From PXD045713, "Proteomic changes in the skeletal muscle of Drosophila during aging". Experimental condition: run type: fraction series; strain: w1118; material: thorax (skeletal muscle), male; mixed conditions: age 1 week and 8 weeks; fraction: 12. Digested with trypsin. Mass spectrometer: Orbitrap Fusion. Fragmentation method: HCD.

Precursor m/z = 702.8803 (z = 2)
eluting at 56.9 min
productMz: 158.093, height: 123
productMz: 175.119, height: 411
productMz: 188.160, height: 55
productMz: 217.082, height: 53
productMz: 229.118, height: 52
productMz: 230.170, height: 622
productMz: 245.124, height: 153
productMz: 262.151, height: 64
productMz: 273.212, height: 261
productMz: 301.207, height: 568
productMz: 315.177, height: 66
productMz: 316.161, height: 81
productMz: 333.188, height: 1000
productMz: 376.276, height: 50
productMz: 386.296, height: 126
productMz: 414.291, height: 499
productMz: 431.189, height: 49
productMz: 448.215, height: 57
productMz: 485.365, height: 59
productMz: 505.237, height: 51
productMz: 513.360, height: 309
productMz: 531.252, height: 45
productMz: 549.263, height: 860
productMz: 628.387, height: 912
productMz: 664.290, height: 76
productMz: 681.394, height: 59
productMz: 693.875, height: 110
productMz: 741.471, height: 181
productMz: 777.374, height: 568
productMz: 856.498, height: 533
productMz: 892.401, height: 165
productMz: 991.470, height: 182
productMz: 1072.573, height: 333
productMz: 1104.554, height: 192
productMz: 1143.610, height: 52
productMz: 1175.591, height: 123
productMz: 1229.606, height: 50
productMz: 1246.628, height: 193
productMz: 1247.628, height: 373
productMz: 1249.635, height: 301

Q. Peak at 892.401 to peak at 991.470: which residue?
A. The difference is 99.069, which corresponds to valine (V), residue mass 99.068.

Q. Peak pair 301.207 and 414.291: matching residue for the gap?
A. The gap amounts to 113.084; the matching residue is leucine or isoleucine (L/I) at residue mass 113.084.

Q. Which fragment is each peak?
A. y1-17 = 158.093; y1 = 175.119; internal-DT = 217.082; internal-DL = 229.118; intact tag = 230.170; y2-17 = 245.124; y2 = 262.151; a1 = 273.212; b1 = 301.207; y3-18 = 315.177; y3-17 = 316.161; y3 = 333.188; a2 = 386.296; b2 = 414.291; y4-17 = 431.189; y4 = 448.215; a3 = 485.365; b3 = 513.360; y5-18 = 531.252; y5 = 549.263; b4 = 628.387; y6 = 664.290; precursor-18^2 = 693.875; b5 = 741.471; y7 = 777.374; b6 = 856.498; y8 = 892.401; y9 = 991.470; b8 = 1072.573; y10 = 1104.554; b9 = 1143.610

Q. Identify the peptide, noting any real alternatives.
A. [TMT6plex]-ALVDLDTDASR
Confidence: firm
Next best: -

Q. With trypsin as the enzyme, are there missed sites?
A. Missed sites: 0.

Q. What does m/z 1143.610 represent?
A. m/z 1143.610 corresponds to b9, i.e. the first 9 residues (ALVDLDTDA), charge 1+.

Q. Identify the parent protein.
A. CAP, isoform AC (CAP, A0A6M3QH40), residues 663 to 673.

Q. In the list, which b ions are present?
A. b1, b2, b3, b4, b5, b6, b8 and b9.